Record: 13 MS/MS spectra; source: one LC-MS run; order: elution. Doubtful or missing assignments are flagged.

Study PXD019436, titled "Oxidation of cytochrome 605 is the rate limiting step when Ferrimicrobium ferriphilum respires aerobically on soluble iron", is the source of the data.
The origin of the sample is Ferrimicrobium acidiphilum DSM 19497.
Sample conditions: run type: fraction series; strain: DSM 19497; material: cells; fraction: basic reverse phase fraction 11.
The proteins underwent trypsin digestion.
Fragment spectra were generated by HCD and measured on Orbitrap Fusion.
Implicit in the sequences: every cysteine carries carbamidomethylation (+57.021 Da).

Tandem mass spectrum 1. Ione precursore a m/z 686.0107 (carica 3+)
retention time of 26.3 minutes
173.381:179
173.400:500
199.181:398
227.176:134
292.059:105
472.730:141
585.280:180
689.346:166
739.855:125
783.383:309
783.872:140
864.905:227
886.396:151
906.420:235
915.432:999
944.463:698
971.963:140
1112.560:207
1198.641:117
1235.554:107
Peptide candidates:
1. ILTYSDKYQPGTGMASAPR (0.90)
Intensity explained: 72%
Precursor neutral mass: 2055.010 Da
Specificity: one end was not made by the enzyme
Assigned peaks: 199.181 is a2, 227.176 is b2, 472.730 is y10^2+, 689.346 is y7, 739.855 is y14^2+, 783.383 is y15^2+, 864.905 is y16^2+, 906.420 is y17-18^2+, 915.432 is y17^2+, 944.463 is y10, 971.963 is y18^2+, 1112.560 is b9

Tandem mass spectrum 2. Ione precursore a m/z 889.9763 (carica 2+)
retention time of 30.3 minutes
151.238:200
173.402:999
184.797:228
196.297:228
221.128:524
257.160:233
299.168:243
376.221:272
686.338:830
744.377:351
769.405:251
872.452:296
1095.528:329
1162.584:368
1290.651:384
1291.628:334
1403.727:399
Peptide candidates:
1. IQFDRPIAGYQ[+0.9840]LTQK (0.30)
2. IQ[+0.9840]FDRPIAGYQLTQK (0.05)
Precursor neutral mass: 1777.938 Da
Assigned peaks for the leading candidate: 257.160 is y2-18, 376.221 is y3, 744.377 is b13-17^2+, 769.405 is y13^2+, 1290.651 is b11, 1403.727 is b12

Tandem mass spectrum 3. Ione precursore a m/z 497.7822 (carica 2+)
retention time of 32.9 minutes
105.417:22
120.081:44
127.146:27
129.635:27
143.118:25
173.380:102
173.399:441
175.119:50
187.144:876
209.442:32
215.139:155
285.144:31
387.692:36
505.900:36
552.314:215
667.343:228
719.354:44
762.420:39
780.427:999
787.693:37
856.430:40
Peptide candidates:
1. TILDTLYR (0.99)
Intensity explained: 73%
Precursor neutral mass: 993.550 Da
Specificity: one end was not made by the enzyme
Assigned peaks: 175.119 is y1, 187.144 is a2, 215.139 is b2, 552.314 is y4, 667.343 is y5, 762.420 is y6-18, 780.427 is y6

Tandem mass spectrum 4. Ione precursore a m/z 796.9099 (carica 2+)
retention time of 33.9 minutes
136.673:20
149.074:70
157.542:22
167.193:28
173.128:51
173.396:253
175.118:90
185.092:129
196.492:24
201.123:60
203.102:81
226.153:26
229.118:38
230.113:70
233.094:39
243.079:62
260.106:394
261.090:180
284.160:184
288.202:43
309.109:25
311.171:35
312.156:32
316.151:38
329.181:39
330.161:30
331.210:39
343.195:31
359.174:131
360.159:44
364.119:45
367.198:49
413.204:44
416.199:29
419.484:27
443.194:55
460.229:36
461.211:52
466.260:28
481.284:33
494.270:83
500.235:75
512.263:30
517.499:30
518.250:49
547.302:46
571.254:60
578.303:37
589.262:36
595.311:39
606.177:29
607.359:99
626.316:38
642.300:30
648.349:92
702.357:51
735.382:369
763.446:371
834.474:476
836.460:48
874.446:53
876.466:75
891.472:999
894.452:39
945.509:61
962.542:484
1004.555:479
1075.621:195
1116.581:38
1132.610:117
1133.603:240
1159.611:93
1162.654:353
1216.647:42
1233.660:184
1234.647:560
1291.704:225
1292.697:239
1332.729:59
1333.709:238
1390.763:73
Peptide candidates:
1. MQVTQ[+0.9840]LGVSTMQLR (0.95)
Intensity explained: 45%
Precursor neutral mass: 1591.805 Da
Assigned peaks: 173.128 is internal VT-28, 175.118 is y1, 201.123 is internal VT, 233.094 is internal TM, 243.079 is b2-17, 260.106 is b2, 288.202 is y2, 311.171 is internal QVT-18, 329.181 is internal QVT, 359.174 is b3, 443.194 is b4-17, 494.270 is y9-17^2+, 547.302 is y4, 571.254 is b5-18, 589.262 is b5, 648.349 is y5, 735.382 is y6, 874.446 is y8-17, 891.472 is y8, 1004.555 is y9, 1116.581 is y10-17, 1133.603 is y10, 1234.647 is y11, 1333.709 is y12

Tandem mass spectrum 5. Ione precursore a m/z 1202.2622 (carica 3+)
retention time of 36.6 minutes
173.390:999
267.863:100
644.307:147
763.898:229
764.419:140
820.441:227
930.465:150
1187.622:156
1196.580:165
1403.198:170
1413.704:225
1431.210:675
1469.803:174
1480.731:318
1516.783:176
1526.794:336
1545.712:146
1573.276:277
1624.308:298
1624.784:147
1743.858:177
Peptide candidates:
1. ASQATGGAVGCGTISQYQQVLGPN[+0.9840]YTHAVETLPVK via the M+1 peak (0.55)
Precursor neutral mass: 3603.765 Da (M+1 peak)
Assigned peaks: 644.307 is b8, 763.898 is y14^2+, 820.441 is y15^2+, 1431.210 is y26^2+, 1480.731 is y27^2+, 1526.794 is y14, 1573.276 is y30^2+

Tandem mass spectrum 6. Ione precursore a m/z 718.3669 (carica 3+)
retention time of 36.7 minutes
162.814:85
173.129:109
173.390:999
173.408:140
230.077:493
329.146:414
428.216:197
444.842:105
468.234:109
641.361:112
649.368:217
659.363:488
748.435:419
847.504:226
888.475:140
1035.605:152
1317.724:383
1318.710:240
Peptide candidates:
1. DNVVSYSAPNASTVVFQLNK (0.90)
Intensity explained: 56%
Precursor neutral mass: 2152.079 Da
Specificity: one end was not made by the enzyme
Assigned peaks: 230.077 is b2, 329.146 is b3, 428.216 is b4, 649.368 is y5, 659.363 is y12^2+, 748.435 is y6, 847.504 is y7, 1317.724 is y12

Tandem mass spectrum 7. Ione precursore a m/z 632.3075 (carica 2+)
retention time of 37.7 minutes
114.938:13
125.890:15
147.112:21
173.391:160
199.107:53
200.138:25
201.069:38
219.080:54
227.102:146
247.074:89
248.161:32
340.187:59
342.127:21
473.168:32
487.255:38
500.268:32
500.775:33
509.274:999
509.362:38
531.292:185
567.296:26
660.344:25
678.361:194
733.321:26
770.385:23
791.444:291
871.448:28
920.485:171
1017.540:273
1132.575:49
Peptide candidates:
1. MDPEIFPWTK (0.99)
Intensity explained: 88%
Precursor neutral mass: 1262.600 Da
Specificity: one end was not made by the enzyme
Assigned peaks: 147.112 is y1, 199.107 is internal PE-28, 219.080 is a2, 227.102 is internal PE, 247.074 is b2, 248.161 is y2, 340.187 is internal PEI, 342.127 is internal DPE, 473.168 is b4, 487.255 is internal PEIF, 500.268 is y8-18^2+, 509.274 is y8^2+, 531.292 is y4, 660.344 is y5-18, 678.361 is y5, 733.321 is b6, 770.385 is internal PEIFPW, 791.444 is y6, 920.485 is y7, 1017.540 is y8, 1132.575 is y9

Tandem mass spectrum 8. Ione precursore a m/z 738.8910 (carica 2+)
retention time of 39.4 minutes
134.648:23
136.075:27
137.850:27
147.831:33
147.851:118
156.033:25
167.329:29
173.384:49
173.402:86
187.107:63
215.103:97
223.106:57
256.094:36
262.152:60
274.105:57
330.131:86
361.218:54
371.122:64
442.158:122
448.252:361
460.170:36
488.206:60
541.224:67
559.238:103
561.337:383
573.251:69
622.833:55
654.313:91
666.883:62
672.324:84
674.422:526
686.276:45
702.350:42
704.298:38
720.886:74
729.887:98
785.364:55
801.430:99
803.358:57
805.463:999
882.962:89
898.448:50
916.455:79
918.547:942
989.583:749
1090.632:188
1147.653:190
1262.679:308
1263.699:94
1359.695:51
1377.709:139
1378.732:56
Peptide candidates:
1. VDDGTALMLLSVSR (0.99)
Intensity explained: 79%
Precursor neutral mass: 1475.767 Da
Assigned peaks: 187.107 is a2, 215.103 is b2, 256.094 is internal DGT-18, 262.152 is y2, 274.105 is internal DGT, 330.131 is b3, 361.218 is y3, 448.252 is y4, 541.224 is b6-18, 559.238 is b6, 561.337 is y5, 622.833 is y12-18^2+, 654.313 is b7-18, 672.324 is b7, 674.422 is y6, 729.887 is p-18^2+, 803.358 is b8, 805.463 is y7, 916.455 is b9, 918.547 is y8, 989.583 is y9, 1090.632 is y10, 1147.653 is y11, 1262.679 is y12, 1359.695 is y13-18, 1377.709 is y13

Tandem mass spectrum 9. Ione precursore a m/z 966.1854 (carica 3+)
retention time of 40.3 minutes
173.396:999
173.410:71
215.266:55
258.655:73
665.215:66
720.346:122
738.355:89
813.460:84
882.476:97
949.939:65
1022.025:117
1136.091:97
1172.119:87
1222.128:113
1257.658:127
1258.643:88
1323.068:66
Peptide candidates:
1. VALVATAIDPELHPAN[+0.9840]EVLEPVASAVGGR (0.50)
Precursor neutral mass: 2895.534 Da
Assigned peaks: 813.460 is y9, 1022.025 is y20^2+, 1136.091 is y22^2+, 1222.128 is y24^2+, 1257.658 is y25^2+

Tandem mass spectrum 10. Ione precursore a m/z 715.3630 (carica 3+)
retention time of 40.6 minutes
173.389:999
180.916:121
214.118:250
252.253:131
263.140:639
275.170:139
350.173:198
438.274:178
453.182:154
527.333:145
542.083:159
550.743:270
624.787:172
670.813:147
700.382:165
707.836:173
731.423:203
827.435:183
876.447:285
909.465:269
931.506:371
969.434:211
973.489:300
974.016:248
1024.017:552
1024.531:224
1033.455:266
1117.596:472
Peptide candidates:
1. PTQMRPEEMIAEIQELTK (0.90)
Intensity explained: 29%
Precursor neutral mass: 2143.067 Da
Specificity: one end was not made by the enzyme
Assigned peaks: 550.743 is b9^2+, 731.423 is y6, 909.465 is y15^2+, 931.506 is y8, 969.434 is b8, 973.489 is y16^2+, 1024.017 is y17^2+

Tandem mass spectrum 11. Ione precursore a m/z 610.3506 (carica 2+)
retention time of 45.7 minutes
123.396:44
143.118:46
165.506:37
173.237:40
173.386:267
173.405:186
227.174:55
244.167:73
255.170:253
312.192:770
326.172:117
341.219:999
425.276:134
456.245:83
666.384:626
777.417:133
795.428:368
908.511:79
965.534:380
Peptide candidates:
1. [+27.9949]-LLGLEPIDPPK (0.90)
Intensity explained: 87%
Precursor neutral mass: 1218.687 Da
Assigned peaks: 227.174 is a2, 244.167 is y2, 255.170 is b2, 312.192 is b3, 326.172 is internal PID, 341.219 is y3, 425.276 is b4, 456.245 is y4, 666.384 is y6, 777.417 is y7-18, 795.428 is y7, 908.511 is y8, 965.534 is y9

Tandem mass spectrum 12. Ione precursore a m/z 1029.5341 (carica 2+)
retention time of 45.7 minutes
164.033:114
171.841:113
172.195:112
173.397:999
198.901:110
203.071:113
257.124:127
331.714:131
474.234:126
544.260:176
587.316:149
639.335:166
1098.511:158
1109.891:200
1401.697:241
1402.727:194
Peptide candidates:
1. ELLSDVPTTDLSSILAQQQ (0.60)
Precursor neutral mass: 2057.054 Da
Assigned peaks: 257.124 is y2-18, 474.234 is y4, 587.316 is y5, 639.335 is b6-18, 1401.697 is y13

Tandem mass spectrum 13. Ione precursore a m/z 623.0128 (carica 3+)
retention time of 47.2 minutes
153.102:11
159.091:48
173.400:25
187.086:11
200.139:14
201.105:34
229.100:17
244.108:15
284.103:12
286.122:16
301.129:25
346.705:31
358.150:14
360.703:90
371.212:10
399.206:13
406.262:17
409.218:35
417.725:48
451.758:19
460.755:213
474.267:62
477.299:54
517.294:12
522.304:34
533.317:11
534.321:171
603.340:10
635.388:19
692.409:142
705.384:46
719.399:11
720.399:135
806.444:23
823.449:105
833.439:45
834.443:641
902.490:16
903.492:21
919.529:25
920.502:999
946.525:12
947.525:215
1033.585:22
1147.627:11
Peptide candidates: no reliable match
Precursor neutral mass: 1866.017 Da